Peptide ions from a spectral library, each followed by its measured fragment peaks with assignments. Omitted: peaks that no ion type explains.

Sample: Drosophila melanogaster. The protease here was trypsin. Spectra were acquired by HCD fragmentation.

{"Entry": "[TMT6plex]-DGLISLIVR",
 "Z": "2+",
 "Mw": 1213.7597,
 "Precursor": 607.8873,
 "MZ": [158.093,175.119,230.171,257.162,345.199,402.220,515.305,628.388,697.410,715.420,828.507,870.581,941.587],
 "y": [164,845,999,236,199,190,239,295,372,635,415,609,177],
 "label": ["y1-NH3+","y1+","cleaved tag","y2-NH3+","b1+","b2+","b3+","b4+","b5-H2O+","b5+","b6+","y8+","b7+"]}
Est. probability: 99%